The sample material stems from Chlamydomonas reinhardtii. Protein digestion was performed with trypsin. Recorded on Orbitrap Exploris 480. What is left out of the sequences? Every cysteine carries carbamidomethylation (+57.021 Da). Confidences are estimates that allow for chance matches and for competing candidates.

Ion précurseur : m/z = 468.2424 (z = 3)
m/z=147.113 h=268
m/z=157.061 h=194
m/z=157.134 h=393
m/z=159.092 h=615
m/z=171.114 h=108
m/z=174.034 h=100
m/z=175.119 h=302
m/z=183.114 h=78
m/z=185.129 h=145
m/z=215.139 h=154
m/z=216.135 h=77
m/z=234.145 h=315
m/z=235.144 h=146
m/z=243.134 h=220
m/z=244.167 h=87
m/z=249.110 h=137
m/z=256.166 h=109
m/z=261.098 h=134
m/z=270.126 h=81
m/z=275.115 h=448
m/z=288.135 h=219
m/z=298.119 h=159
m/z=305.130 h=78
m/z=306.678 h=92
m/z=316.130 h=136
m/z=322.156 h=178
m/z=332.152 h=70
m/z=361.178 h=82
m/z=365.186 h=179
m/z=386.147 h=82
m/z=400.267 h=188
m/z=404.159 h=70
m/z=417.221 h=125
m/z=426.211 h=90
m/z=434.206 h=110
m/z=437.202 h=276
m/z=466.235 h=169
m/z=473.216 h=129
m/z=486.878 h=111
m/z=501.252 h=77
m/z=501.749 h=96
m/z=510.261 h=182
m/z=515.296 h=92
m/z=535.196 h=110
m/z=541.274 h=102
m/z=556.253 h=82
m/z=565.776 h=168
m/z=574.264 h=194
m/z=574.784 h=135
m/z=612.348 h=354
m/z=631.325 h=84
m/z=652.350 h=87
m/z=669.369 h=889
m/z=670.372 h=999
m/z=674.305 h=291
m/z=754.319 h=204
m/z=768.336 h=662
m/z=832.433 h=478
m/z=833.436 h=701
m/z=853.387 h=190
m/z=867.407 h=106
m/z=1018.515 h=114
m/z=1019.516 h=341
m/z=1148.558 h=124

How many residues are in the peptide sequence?
Its length is 12 residues.

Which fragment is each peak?
147.113	y1+
244.167	y2+
400.267	y3+
515.296	y4+
612.348	y5+
306.678	y5++
669.369	y6+
832.433	y7+
1018.515	y8+
256.166	b3+
652.350	y6-NH3+
501.252	y8-NH3++
426.211	internal GPDR
159.092	W immonium
501.749	y8-NH3++ isotope

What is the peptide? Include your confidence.
1. AAIEWYGPDRPK [secure]

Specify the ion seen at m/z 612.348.
Peak m/z 612.348 -> y5+: the last 5 residues (PDRPK), charge 1+.

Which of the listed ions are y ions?
y1, y2, y3, y4, y5, y6, y7 and y8.

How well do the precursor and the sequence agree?
The error is +0.9 ppm, given a calculated m/z of 468.2420.

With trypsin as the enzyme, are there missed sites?
Zero.